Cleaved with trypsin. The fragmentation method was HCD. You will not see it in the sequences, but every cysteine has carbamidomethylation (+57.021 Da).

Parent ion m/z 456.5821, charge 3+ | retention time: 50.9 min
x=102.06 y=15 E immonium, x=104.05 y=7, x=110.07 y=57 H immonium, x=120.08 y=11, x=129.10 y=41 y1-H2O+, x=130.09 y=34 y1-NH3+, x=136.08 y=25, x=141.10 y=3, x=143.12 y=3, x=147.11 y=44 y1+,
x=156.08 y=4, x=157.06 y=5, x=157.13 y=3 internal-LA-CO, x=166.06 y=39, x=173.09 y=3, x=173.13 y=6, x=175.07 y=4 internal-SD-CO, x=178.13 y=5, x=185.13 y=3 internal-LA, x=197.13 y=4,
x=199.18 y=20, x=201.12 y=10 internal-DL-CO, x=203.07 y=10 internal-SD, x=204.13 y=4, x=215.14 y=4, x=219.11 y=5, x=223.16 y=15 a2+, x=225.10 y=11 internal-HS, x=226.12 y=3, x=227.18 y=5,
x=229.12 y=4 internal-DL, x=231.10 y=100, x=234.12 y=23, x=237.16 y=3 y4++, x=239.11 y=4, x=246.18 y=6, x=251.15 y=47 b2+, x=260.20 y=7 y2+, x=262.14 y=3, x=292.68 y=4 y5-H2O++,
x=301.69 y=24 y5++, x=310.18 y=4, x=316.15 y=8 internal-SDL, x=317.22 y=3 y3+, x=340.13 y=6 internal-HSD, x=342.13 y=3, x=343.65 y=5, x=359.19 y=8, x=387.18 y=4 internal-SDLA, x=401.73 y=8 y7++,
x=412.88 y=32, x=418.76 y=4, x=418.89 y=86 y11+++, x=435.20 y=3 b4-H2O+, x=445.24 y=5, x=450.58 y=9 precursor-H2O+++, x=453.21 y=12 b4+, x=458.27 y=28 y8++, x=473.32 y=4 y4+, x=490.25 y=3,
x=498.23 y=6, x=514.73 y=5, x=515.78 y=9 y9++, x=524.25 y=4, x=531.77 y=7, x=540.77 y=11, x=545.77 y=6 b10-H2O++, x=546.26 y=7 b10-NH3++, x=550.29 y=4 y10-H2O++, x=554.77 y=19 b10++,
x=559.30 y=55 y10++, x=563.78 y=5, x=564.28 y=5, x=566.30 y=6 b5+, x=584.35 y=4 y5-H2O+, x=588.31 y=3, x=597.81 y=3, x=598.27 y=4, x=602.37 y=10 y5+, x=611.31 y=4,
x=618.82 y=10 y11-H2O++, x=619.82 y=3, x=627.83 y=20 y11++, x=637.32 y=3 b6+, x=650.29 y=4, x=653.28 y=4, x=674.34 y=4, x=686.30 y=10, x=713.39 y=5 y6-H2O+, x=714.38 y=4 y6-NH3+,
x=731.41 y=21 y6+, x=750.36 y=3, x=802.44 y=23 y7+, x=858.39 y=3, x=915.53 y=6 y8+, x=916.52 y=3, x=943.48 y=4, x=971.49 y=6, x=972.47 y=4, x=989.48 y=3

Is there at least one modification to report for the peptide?
No, there is none to report.

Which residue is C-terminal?
Lysine [K].

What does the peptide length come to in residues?
Peptide length = 12 residues.

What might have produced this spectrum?
IHSDLAEERGLK (confidence 0.99)